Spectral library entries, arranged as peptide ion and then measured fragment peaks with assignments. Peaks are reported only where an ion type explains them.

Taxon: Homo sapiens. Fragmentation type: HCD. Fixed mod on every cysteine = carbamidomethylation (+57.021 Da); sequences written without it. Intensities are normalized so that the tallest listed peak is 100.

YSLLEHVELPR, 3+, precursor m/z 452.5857
BEGIN PEAKS
136.077: 100 "Imm-Y";
613.373: 48 "y5";
514.303: 48 "y4";
375.720: 43 "y6(2+)";
750.432: 31 "y6";
223.110: 26 "a2";
385.259: 24 "y3";
175.121: 18 "y1";
173.130: 18 "int SL-28";
879.475: 17 "y7";
272.174: 16 "y2";
110.073: 15 "Imm-H";
249.100: 13 "int EH-18";
201.125: 12 "int SL";
496.785: 12 "y8(2+)";
255.148: 12 "y2-17";
992.564: 11 "y8";
553.327: 10 "y9(2+)";
199.182: 9 "int LL-28";
267.111: 9 "int EH";
431.236: 8 "y7-18(2+)";
596.843: 8 "y10(2+)";
209.141: 7 "int HV-28";
380.197: 7 "int LEH";
251.105: 7 "b2";
237.137: 7 "int HV";
479.269: 7 "int LEHV";
348.170: 5 "int EHV-18";
243.136: 5 "int LE";
496.293: 5 "y4-18";
440.243: 4 "y7(2+)";
861.465: 4 "y7-18";
227.177: 4 "int LL";
366.182: 4 "int EHV";
215.141: 3 "int LE-28";
314.209: 3 "int SLL";
233.094: 3 "b2-18";
346.177: 3 "b3-18";
158.094: 2 "y1-17"
END PEAKS
Match probability: 0.99

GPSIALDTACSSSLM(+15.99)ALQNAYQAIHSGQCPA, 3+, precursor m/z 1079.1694
BEGIN PEAKS
187.108: 100 "y2";
347.138: 30 "y3";
1231.553: 24 "y11";
756.305: 23 "y7";
940.428: 21 "y9";
869.388: 15 "y8";
1232.541: 14 "y23-17(2+)";
1416.623: 12 "y13";
1068.485: 12 "y10";
1302.585: 10 "y12";
1527.656: 10 "y14-17";
1051.462: 9 "y10-17";
1544.714: 9 "y14";
521.315: 9 "b6-18";
136.076: 9 "Imm-Y";
654.342: 9 "b7";
968.456: 8 "b10-18";
337.187: 8 "b4-18";
408.225: 7 "b5-18";
1342.616: 7 "b14-18";
987.466: 7 "b10 M+1";
1360.625: 7 "b14";
755.385: 7 "b8";
808.416: 7 "b9-18";
1073.498: 7 "b11";
539.319: 7 "b6";
986.466: 7 "b10";
133.043: 6 "Imm-C(cam)";
329.128: 4 "y3-18";
101.072: 4 "Imm-Q";
1516.680: 4 "b29-17(2+)"
END PEAKS
Match probability: 0.99